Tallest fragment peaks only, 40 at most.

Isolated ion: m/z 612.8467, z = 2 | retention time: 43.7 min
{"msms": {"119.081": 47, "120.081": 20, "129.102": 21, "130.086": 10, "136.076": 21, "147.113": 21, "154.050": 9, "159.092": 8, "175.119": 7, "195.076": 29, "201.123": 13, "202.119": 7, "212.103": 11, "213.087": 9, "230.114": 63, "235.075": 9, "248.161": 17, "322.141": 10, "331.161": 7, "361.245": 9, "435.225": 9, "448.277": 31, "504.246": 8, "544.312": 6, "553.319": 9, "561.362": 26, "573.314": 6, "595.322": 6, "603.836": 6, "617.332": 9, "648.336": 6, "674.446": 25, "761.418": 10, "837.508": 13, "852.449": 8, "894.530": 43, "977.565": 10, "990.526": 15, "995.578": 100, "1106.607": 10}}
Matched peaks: y1-H2O at 129.102, y1-NH3 at 130.086, Imm-Y at 136.076, y1 at 147.113, int LS at 201.123, a2 at 202.119, b2-H2O at 212.103, b2-NH3 at 213.087, b2 at 230.114, y2 at 248.161, int TGY at 322.141, b3 at 331.161, y3 at 361.245, int TGYL at 435.225, y4 at 448.277, y10-H2O++ at 553.319, y5 at 561.362, p-H2O++ at 603.836, y6 at 674.446, y7 at 837.508, y8 at 894.530, y9-H2O at 977.565, y9 at 995.578, y10-NH3 at 1106.607
Best candidate: TQTGYLLSLTK
Certainty: secure
Alternatives: n/a
Modified residues: none; Calculated monoisotopic mass: 1223.6762 Da; Precursor mass error: +2.2 ppm; Share of listed intensity explained: 71%; Bonds covered: 9 of 10; Neutral mass: 1223.679 Da; Order not shown by the fragments: T1-Q2

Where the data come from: The peptides come from proteins digested with trypsin. What were the spectra measured on? Orbitrap Fusion Lumos.